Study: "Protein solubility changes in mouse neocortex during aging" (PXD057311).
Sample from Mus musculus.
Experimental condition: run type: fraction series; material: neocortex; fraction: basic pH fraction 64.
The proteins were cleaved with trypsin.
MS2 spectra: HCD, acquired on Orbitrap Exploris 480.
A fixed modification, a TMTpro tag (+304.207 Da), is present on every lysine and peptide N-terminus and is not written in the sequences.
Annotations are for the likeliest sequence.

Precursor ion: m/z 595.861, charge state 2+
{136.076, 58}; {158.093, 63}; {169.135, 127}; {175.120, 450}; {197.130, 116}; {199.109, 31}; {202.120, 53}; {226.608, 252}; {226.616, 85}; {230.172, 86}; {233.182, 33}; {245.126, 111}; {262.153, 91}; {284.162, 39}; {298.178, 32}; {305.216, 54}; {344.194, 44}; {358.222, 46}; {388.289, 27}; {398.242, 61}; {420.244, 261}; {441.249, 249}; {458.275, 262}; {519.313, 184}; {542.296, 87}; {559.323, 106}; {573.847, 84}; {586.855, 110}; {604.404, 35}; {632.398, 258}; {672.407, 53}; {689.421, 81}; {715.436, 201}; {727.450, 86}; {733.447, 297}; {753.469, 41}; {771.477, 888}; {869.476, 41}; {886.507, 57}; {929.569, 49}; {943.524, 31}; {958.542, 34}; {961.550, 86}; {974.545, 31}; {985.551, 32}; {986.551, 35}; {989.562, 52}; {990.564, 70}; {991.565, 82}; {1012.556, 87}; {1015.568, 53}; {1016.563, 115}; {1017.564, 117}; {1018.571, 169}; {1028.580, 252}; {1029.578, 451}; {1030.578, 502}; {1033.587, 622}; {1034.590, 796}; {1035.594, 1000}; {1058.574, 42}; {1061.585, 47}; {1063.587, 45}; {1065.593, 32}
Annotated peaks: 158.093 is y(1)-NH3 | 175.120 is y(1) | 245.126 is y(2)-NH3 | 262.153 is y(2) | 284.162 is int. PVS | 298.178 is int. TPV | 305.216 is whole tag | 344.194 is y(3)-NH3 | 420.244 is b(1) | 441.249 is y(4)-NH3 | 458.275 is y(4) | 519.313 is b(2) | 542.296 is y(5)-NH3 | 559.323 is y(5) | 586.855 is p-H2O^2 | 604.404 is a(3) | 632.398 is b(3) | 672.407 is y(6) | 715.436 is b(4)-H2O | 733.447 is b(4) | 753.469 is y(7)-H2O | 771.477 is y(7) | 929.569 is b(6)
Leading candidate: DVLTPVSR
Confidence: confident
Not ruled out: none
PTMs: only the fixed ones
Theoretical neutral mass: 1189.6991 Da
Matched intensity: 39%
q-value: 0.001
Taxon: Mus musculus
Precursor neutral mass: 1189.707 Da
Order not fixed by the main ion series: P5-V6